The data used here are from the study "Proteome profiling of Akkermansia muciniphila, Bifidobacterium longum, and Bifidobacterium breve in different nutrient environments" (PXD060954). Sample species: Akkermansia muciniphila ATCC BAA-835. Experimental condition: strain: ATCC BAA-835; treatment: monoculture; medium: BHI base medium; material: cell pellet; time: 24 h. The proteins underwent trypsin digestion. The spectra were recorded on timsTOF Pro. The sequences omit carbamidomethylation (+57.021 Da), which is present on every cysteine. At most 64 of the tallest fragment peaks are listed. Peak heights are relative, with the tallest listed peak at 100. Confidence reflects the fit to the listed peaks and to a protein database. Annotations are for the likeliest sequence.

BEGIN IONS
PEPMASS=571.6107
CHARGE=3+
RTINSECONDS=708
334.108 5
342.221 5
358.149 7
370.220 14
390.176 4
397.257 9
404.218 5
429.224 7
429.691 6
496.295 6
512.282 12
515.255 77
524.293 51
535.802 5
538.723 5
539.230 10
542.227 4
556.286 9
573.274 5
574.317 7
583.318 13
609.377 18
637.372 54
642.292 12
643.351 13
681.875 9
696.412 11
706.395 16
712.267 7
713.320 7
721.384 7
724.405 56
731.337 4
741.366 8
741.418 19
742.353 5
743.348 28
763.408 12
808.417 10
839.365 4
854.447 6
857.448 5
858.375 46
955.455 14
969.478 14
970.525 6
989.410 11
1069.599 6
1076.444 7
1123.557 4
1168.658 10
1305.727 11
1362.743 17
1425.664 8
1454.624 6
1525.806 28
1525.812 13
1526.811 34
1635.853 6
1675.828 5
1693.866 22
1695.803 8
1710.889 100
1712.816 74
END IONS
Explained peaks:
y3: 397.26
y4: 512.28
y5: 583.32
y6: 743.35
y7: 858.38
y7^2: 429.69
y8: 989.41
y9: 1076.44
y9^2: 538.72
b3: 370.22
b5: 524.29
b6: 637.37
b7: 724.41
b7-H2O: 706.40
a3: 342.22
a5: 496.30
a6: 609.38
a7: 696.41
prec: 1712.82
int(SMD): 334.11
Best hit: VRNPGLSMDCADHLK
Chance of being right: 99%
Other contenders: none found
Modifications: only the fixed ones | Elemental formula: C70H117N23O23S2 | Precursor error: -1.8 ppm | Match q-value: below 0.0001 | Protein match: Organic solvent tolerance-like N-terminal domain-containing protein (Amuc_0678, B2UPY0) | Protein positions: 163-177 | Protein's organism: Akkermansia muciniphila | Residues whose order the peaks leave open: V1-N3, P4-G5, H13-K15
Probable second peptide in the scan: GQYGHVVIDVKPNER/3 at m/z 570.97, with y4 515.26, y5 643.35, b7 741.37, b8 854.45, y7 857.45, b9 969.48, y8 970.53, y9 1069.60, y10 1168.66, y11 1305.73, y12 1362.74, y13 1525.81